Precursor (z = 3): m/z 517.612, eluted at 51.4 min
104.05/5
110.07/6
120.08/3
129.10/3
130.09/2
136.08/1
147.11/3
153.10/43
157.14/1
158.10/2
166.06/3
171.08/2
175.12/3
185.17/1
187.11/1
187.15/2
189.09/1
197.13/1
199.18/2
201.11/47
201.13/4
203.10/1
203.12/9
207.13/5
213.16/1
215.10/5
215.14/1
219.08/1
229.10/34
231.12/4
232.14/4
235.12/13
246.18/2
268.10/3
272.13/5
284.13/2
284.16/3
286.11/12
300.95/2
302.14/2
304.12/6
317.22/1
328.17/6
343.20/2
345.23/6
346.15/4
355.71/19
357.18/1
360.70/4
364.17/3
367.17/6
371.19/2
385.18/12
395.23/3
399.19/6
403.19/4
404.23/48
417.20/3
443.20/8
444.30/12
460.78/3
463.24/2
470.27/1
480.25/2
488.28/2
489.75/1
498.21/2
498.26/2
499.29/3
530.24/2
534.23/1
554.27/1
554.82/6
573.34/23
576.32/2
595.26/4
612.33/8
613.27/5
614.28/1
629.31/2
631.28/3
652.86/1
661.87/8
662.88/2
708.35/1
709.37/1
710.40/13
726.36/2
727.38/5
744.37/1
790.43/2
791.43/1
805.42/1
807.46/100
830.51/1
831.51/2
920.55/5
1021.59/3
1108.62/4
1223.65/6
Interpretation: PMVDSTIPHEVIGR (confidence 99%)
Modified residues: none | Bond coverage: 13 of 13 | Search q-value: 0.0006 | Protein: Small ribosomal subunit protein uS5 (rpsE, A0A2R7ZUI9) | Protein positions: 75-88 | Neutral mass: 1549.814 Da | Cleavage: one end was not made by the enzyme
Fragment assignments: 104.05 [immonium M], 110.07 [immonium H], 171.08 [ST-H2O internal], 175.12 [y1], 185.17 [VI-CO internal], 187.11 [VD-CO internal], 187.15 [TI-CO internal], 189.09 [ST internal], 197.13 [TI-H2O internal], 201.11 [a2], 203.12 [MV-CO internal], 207.13 [PH-CO internal], 213.16 [VI internal], 215.10 [VD internal], 215.14 [TI internal], 229.10 [b2], 231.12 [MV internal], 232.14 [y2], 235.12 [PH internal], 284.13 [VDS-H2O internal], 286.11 [DST-H2O internal], 302.14 [VDS internal], 304.12 [DST internal], 328.17 [b3], 345.23 [y3], 346.15 [MVD internal], 355.71 [y6 2+], 364.17 [PHE internal], 395.23 [y7-H2O 2+], 403.19 [VDST internal], 404.23 [y7 2+], 417.20 [DSTI internal], 443.20 [b4], 444.30 [y4], 460.78 [y8 2+], 463.24 [PHEV internal], 489.75 [b9 2+], 530.24 [b5], 554.27 [b10 2+], 554.82 [y10 2+], 573.34 [y5], 576.32 [PHEVI internal], 612.33 [y11 2+], 613.27 [b6-H2O], 631.28 [b6], 652.86 [y12-H2O 2+], 661.87 [y12 2+], 710.40 [y6], 726.36 [b7-H2O], 727.38 [y13 2+], 744.37 [b7], 790.43 [y7-NH3], 807.46 [y7], 920.55 [y8], 1021.59 [y9], 1108.62 [y10], 1223.65 [y11]

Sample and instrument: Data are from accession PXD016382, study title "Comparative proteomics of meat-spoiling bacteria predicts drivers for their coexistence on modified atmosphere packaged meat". Experimental condition: material: bacterial cells; medium: meat simulation medium; time: exponential growth phase. The digest was prepared with trypsin. The instrument in this experiment was Q Exactive HF-X; ions were fragmented by HCD.